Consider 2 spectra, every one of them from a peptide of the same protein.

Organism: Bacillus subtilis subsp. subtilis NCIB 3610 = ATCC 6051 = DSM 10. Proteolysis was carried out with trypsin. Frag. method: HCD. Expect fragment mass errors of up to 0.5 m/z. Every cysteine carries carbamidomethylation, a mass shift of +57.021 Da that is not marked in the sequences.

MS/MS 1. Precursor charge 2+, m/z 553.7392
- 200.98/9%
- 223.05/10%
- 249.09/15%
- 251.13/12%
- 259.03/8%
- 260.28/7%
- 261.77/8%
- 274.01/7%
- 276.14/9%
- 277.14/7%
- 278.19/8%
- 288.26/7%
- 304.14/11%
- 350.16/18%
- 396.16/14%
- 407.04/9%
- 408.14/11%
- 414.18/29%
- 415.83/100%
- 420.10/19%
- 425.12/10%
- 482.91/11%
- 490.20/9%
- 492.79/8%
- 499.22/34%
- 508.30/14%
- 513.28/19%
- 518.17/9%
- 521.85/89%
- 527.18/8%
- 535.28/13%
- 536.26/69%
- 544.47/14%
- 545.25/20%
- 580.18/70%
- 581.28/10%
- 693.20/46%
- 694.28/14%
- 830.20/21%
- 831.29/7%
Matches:
- M[Oxidation]EHICGTSR (prob. 99%)
Annotation: 420.10 y(4) | 580.18 y(5) | 693.20 y(6) | 830.20 y(7) | 415.83 y(7)(2+) | 527.18 b(4) | 259.03 b(2)-H2O | 249.09 a(2) | 581.28 y(5) 13C | 694.28 y(6) 13C | 831.29 y(7) 13C

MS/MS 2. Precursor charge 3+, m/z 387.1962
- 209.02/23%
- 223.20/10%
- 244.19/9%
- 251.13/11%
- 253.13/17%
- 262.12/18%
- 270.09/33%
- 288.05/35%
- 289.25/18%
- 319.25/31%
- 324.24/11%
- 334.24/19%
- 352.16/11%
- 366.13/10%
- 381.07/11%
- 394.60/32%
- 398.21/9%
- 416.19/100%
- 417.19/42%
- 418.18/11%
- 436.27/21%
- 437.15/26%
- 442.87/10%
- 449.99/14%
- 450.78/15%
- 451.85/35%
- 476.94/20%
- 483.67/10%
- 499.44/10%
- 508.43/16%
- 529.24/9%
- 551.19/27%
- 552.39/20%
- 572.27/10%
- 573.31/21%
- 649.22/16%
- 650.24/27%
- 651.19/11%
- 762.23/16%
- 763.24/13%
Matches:
- GSIDHVFDAAK (prob. 99%)
Annotation: 551.19 y(5) | 650.24 y(6) | 394.60 y(7)(2+) | 451.85 y(8)(2+) | 508.43 y(9)(2+) | 436.27 b(8)(2+) | 651.19 y(6) 13C

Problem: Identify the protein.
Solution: Putative HMP/thiamine-binding protein YkoF (ykoF, O34911).

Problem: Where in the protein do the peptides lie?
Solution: MEHICGTSR (1-9), GSIDHVFDAAK (53-63).

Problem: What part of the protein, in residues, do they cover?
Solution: Coverage = 20/200 residues = 10%.